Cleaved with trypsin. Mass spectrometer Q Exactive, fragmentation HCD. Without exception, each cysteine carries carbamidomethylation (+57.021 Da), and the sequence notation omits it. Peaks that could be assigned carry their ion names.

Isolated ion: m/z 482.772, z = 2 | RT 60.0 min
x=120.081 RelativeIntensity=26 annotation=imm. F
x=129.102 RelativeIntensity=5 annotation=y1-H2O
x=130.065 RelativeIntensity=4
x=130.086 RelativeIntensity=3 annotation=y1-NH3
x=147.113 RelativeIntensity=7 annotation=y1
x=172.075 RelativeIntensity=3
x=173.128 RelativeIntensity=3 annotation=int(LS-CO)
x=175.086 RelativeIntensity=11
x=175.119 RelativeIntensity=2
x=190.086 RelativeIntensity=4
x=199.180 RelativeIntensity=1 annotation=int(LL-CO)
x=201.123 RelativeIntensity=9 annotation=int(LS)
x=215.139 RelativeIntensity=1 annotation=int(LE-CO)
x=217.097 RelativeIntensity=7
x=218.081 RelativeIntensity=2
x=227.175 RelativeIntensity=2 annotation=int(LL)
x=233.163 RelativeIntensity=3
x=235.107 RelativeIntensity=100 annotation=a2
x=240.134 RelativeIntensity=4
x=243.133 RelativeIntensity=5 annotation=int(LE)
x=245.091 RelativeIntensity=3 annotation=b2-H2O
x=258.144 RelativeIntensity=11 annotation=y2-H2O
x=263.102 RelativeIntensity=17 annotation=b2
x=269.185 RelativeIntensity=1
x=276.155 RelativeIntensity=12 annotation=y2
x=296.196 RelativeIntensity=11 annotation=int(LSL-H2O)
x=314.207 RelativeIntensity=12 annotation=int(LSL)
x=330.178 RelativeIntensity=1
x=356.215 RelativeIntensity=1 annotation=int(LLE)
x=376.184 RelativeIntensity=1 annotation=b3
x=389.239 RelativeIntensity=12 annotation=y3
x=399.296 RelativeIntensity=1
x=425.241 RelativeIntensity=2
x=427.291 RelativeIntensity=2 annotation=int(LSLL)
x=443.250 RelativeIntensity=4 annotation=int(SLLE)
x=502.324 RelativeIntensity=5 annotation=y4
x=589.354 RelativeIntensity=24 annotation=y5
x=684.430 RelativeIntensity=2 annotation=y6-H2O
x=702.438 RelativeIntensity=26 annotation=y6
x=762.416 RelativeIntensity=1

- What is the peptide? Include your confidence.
  DFLSLLEK (firm)

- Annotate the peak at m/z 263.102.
  The ion observed at m/z 263.102 is b2. It represents the first 2 residues (DF), charge 1+.